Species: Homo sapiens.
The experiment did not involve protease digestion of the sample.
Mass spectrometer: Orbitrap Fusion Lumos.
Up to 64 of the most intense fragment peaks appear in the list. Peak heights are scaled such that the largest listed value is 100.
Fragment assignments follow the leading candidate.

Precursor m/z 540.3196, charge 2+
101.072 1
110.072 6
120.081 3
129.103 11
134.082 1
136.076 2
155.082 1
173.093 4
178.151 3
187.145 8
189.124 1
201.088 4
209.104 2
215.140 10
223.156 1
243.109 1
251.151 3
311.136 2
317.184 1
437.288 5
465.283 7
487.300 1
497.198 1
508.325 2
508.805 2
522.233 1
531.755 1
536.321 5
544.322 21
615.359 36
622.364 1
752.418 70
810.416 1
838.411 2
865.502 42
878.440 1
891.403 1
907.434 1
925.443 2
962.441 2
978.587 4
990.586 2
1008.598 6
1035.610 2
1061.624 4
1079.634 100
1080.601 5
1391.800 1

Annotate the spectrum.
y5 487.300, y6 544.322, y7 615.359, y8 752.418, y9 865.502, y10 978.587, b2 215.140, b4 465.283, b5 536.321, b10 990.586, a2 187.145, a4 437.288, a5 508.325, parent 1079.634, internal HA 209.104, internal LH-CO 223.156, internal LH 251.151, Imm-H 110.072

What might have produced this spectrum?
TLLHAGGLARA (prob. 0.99)

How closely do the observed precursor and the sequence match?
The expected m/z is 540.3196, making the error -0.1 ppm.

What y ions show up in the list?
y5, y6, y7, y8, y9 and y10.

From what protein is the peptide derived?
Protein ELFN1 (ELFN1, P0C7U0), residues 17 to 27.